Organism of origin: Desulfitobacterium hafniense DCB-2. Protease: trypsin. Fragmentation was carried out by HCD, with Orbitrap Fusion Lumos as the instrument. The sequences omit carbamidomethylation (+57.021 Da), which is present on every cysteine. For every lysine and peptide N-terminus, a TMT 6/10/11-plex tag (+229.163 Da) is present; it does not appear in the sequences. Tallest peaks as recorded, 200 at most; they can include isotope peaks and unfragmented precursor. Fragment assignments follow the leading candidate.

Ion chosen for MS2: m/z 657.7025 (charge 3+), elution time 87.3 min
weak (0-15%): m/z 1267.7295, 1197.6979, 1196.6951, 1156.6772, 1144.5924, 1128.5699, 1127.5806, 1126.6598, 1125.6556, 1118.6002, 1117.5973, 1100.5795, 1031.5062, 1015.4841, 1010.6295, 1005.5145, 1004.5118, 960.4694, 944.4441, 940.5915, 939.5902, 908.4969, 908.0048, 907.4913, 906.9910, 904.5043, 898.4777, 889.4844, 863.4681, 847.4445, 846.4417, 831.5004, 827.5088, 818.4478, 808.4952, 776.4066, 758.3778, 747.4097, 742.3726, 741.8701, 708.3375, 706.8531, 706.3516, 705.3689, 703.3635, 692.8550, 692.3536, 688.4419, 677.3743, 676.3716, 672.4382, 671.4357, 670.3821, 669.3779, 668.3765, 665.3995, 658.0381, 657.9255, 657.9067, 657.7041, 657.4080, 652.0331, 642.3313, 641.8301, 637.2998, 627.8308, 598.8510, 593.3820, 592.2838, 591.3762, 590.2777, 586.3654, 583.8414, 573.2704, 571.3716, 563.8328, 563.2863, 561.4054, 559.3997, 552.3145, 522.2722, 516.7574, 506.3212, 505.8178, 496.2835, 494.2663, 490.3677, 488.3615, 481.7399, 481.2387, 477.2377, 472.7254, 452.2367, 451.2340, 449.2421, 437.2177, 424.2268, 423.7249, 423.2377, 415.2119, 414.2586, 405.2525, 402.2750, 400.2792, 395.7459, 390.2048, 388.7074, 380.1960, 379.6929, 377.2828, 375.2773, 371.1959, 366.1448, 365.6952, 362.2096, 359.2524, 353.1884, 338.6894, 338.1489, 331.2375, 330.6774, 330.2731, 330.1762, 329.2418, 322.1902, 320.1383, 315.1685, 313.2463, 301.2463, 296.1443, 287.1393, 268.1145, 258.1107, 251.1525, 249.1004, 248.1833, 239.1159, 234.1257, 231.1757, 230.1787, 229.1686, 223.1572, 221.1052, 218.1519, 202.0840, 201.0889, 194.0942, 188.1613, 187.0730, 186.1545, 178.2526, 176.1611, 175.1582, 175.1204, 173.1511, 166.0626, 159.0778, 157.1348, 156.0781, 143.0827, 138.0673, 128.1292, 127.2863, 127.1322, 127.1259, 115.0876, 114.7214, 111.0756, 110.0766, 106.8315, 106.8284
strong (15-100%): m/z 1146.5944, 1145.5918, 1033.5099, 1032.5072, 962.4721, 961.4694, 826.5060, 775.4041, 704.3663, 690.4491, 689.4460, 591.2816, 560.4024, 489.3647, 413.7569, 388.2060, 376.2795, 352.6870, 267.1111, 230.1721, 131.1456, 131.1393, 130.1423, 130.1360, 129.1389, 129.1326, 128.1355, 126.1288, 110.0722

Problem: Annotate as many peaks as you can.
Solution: 110.0722 Imm-H, 111.0756 Imm-H iso1, 115.0876 int AA-CO, 126.1288 tag reporter, 127.1259 tag reporter, 127.1322 tag reporter, 128.1292 tag reporter, 128.1355 tag reporter, 129.1326 tag reporter, 129.1389 tag reporter, 130.1360 tag reporter, 130.1423 tag reporter, 131.1393 tag reporter, 131.1456 tag reporter, 143.0827 int AA, 159.0778 int AD-CO, 187.0730 int AD, 201.0889 int EA, 202.0840 int SN, 223.1572 int LH-CO, 230.1721 whole tag, 231.1757 whole tag iso1, 239.1159 int HE-CO, 249.1004 int HE-H2O, 251.1525 int LH, 258.1107 int AAD, 267.1111 int HE, 268.1145 int HE iso1, 315.1685 int SNL, 320.1383 int HEA-H2O, 322.1902 int ALH, 338.1489 int HEA, 359.2524 y1-NH3, 362.2096 a1, 371.1959 int LAAD, 376.2795 y1, 377.2828 y1 iso1, 380.1960 int LHE, 390.2048 b1, 413.7569 y5++, 414.2586 y5++ iso1, 437.2177 int DALH, 449.2421 a2, 451.2340 int ALHE, 452.2367 int ALHE iso1, 477.2377 b2, 489.3647 y2, 490.3677 y2 iso1, 505.8178 y7++, 506.3212 y7++ iso1, 560.4024 y3, 561.4054 y3 iso1, 563.2863 a3, 573.2704 b3-H2O, 591.2816 b3, 592.2838 b3 iso1, 598.8510 y9++, 641.8301 b10++, 642.3313 b10++ iso1, 652.0331 parent-NH3+++, 657.7041 parent+++, 671.4357 y4-H2O, 672.4382 y4-H2O iso1, 676.3716 a4, 677.3743 a4 iso1, 689.4460 y4, 690.4491 y4 iso1, 704.3663 b4, 705.3689 b4 iso1, 706.3516 b11++, 706.8531 b11++ iso1, 741.8701 b12++, 742.3726 b12++ iso1, 747.4097 a5, 758.3778 b5-NH3, 775.4041 b5, 776.4066 b5 iso1, 808.4952 y5-H2O, 818.4478 a6, 826.5060 y5, 827.5088 y5 iso1, 846.4417 b6, 847.4445 b6 iso1, 939.5902 y6, 940.5915 y6 iso1, 944.4441 b7-NH3, 961.4694 b7, 962.4721 b7 iso1, 1004.5118 a8, 1005.5145 a8 iso1, 1010.6295 y7, 1015.4841 b8-NH3, 1032.5072 b8, 1033.5099 b8 iso1, 1117.5973 a9, 1118.6002 a9 iso1, 1125.6556 y8, 1126.6598 y8 iso1, 1127.5806 b9-H2O, 1128.5699 b9-NH3, 1145.5918 b9, 1146.5944 b9 iso1, 1196.6951 y9, 1197.6979 y9 iso1, 1267.7295 y10

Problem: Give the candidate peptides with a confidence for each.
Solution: CSNLAADALHEAIK
Certainty: firm, 99%
Other contenders: n/a